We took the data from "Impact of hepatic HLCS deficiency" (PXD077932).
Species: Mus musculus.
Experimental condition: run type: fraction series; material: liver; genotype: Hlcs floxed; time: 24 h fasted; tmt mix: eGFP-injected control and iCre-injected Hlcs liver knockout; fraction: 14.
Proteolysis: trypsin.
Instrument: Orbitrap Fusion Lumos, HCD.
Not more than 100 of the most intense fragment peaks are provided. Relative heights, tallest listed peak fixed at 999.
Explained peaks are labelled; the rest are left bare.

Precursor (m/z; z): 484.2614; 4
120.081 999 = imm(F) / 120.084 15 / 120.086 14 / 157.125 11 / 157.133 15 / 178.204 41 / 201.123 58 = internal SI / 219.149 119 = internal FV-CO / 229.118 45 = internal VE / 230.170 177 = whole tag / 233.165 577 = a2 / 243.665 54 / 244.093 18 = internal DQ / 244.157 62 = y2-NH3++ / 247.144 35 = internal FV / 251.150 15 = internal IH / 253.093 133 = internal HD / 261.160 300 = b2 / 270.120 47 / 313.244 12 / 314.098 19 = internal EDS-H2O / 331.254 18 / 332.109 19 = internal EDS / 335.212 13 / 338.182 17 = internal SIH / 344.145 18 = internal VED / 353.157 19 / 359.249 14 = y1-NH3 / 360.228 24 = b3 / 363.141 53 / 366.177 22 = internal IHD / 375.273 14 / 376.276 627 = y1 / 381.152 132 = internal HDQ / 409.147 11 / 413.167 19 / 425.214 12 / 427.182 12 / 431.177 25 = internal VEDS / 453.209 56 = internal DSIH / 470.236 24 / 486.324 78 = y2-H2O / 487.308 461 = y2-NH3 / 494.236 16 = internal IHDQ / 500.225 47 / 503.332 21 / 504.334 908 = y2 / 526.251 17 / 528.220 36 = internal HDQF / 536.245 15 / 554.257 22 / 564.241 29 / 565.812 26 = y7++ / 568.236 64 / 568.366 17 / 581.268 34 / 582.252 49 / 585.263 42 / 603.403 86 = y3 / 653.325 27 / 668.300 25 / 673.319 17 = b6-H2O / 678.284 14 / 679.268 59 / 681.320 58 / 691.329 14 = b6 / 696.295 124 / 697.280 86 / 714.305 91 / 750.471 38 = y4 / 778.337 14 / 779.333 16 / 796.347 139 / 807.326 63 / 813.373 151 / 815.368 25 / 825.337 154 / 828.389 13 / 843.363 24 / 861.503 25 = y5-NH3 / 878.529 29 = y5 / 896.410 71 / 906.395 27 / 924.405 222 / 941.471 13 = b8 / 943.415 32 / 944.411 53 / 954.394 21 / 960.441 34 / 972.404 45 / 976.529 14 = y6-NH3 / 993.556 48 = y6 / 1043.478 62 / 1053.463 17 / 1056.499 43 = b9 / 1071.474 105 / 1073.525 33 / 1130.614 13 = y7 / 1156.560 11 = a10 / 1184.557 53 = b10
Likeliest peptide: LFVEDSIHDQFVQK(tmt)
Probability: 99%
Other candidates: none close
Calculated mass: 1933.0148 Da | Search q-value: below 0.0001 | From protein: Cytosolic 10-formyltetrahydrofolate dehydrogenase (Aldh1l1, Q8R0Y6) | Organism: Mus musculus | Neutral mass: 1933.016 Da | Order not shown by the fragments: L1-F2, E4-S6